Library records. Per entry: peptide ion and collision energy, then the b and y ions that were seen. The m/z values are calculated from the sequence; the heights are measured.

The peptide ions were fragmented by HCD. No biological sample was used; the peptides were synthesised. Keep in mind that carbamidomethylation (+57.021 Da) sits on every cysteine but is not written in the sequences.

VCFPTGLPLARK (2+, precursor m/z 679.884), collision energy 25
147.113 3 y1
260.106 66 b2
303.214 2 y2
374.251 2 y3
407.175 27 b3
476.801 29 y9^2
504.228 1 b4
550.335 68 y10^2
584.388 30 y5
630.350 22 y11^2
662.297 2 b6
697.472 4 y6
754.493 9 y7
775.381 7 b7
855.541 8 y8
952.594 100 y9
1099.662 31 y10

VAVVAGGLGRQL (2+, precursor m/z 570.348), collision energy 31
132.102 5 y1
171.113 54 b2
260.160 2 y2
270.181 74 b3
369.250 13 b4
386.227 1 y8^2
416.262 2 y3
435.761 3 y9^2
440.287 6 b5
473.283 17 y4
497.308 2 b6
554.330 2 b7
586.367 5 y5
643.389 17 y6
700.410 86 y7
771.447 100 y8
870.516 49 y9
880.536 4 b10
969.584 12 y10
1040.621 3 y11

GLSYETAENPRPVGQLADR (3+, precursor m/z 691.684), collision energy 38
171.113 31 b2
175.119 59 y1
258.145 19 b3
290.146 5 y2
361.183 4 y3
428.238 1 y8^2
474.267 4 y4
506.288 1 y9^2
554.815 39 y10^2
602.326 2 y5
611.836 38 y11^2
659.347 11 y6
676.357 25 y12^2
711.876 40 y13^2
758.416 2 y7
762.400 97 y14^2
826.921 100 y15^2
855.468 50 y8
908.453 39 y16^2
951.969 65 y17^2
1351.708 1 y12

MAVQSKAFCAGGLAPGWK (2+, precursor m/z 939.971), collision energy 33
147.113 7 y1
203.085 27 b2
302.153 14 b3
333.192 14 y2
390.214 9 y3
430.212 6 b4
487.266 100 y4
517.244 3 b5
558.303 17 y5
604.781 2 b12^2
645.339 2 b6
671.388 1 y6
681.853 2 y13^2
716.376 10 b7
725.369 4 y14^2
728.409 4 y7
785.430 9 y8
789.398 2 y15^2
838.932 4 y16^2
856.468 8 y9
863.444 3 b8
874.451 2 y17^2
1016.498 10 y10
1023.475 1 b9
1094.512 2 b10
1163.567 13 y11
1208.555 3 b12
1234.604 19 y12
1321.639 2 b13
1362.699 6 y13
1392.676 7 b14
1449.731 10 y14
1577.789 3 y15

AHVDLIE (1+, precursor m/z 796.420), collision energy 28
209.103 59 b2
261.145 4 y2
308.172 51 b3
423.199 54 b4
536.283 100 b5
588.324 2 y5
649.367 68 b6
725.383 4 y6

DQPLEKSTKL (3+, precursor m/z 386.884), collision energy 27
132.102 4 y1
244.093 17 b2
260.197 3 y2
288.689 2 y5^2
353.211 3 y6^2
361.245 1 y3
409.753 6 y7^2
448.277 6 y4
458.279 100 y8^2
576.372 3 y5
705.414 8 y6
818.498 6 y7

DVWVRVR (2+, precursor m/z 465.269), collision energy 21
175.119 15 y1
215.103 6 b2
274.187 2 y2
358.222 20 y5^2
401.182 5 b3
407.756 100 y6^2
430.288 4 y3
529.357 5 y4
656.352 2 b5
715.436 6 y5
755.420 12 b6

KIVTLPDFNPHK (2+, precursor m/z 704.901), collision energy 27
147.113 5 y1
242.186 12 b2
284.172 3 y2
341.255 17 b3
381.224 20 y3
427.711 3 y7^2
442.302 6 b4
484.253 3 y8^2
495.267 3 y4
555.386 40 b5
584.311 7 y10^2
631.848 3 b11^2
640.854 8 y11^2
642.336 16 y5
757.363 2 y6
767.466 5 b7
854.416 100 y7
967.500 16 y8
1028.578 6 b9
1068.547 37 y9
1167.616 44 y10
1262.689 2 b11
1280.700 10 y11

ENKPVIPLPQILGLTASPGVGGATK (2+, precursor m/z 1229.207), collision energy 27
433.241 2 y5
568.309 1 b5
681.393 7 b6
686.383 5 y8
773.415 2 y9
891.530 2 b8
945.500 1 y11
1043.617 2 y22^2
1107.665 1 y23^2
1115.605 1 y13
1228.690 1 y14
1229.725 100 b11
1566.885 3 y17
1777.022 6 y19

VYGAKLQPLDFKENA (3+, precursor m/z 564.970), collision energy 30
204.098 8 y2
263.139 28 b2
380.721 4 b7^2
391.198 6 b4
429.248 8 b8^2
461.235 17 y4
467.237 21 y8^2
608.304 28 y5
651.856 11 y11^2
687.375 5 y12^2
715.886 100 y13^2
723.331 39 y6
745.406 5 b13^2
760.435 22 b7
797.417 62 y14^2
836.415 8 y7
933.468 73 y8
1061.526 5 y9
1174.610 11 y10

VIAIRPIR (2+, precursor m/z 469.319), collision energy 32
175.119 100 y1
213.160 50 b2
284.197 25 b3
363.243 12 y6^2
385.256 38 y3
419.785 25 y7^2
725.478 25 y6
763.519 38 b7

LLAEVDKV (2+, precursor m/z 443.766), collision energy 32
118.086 16 y1
227.175 54 b2
246.181 51 y2
298.213 7 b3
330.682 1 y6^2
361.208 53 y3
427.255 2 b4
460.277 34 y4
589.319 22 y5
660.356 100 y6
769.445 1 b7
773.440 25 y7

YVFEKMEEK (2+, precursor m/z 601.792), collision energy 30
147.113 9 y1
263.139 35 b2
276.155 12 y2
405.198 5 y3
410.207 4 b3
470.726 46 y7^2
520.260 19 y8^2
536.238 16 y4
539.250 3 b4
664.333 19 y5
667.345 1 b5
793.376 20 y6
798.385 2 b6
927.428 6 b7
940.444 100 y7
1039.513 9 y8
1056.471 3 b8

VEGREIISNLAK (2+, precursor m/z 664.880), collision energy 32
147.113 51 y1
218.150 55 y2
229.118 9 b2
331.234 14 y3
342.687 3 b6^2
399.229 5 b7^2
442.241 7 b4
442.745 4 b8^2
445.277 6 y4
499.767 18 b9^2
532.309 15 y5
550.825 45 y10^2
556.309 11 b10^2
571.283 7 b5
615.346 6 y11^2
645.393 7 y6
684.367 17 b6
758.477 3 y7
797.452 28 b7
884.484 20 b8
887.520 4 y8
998.527 100 b9
1100.642 3 y10
1111.611 34 b10
1182.648 40 b11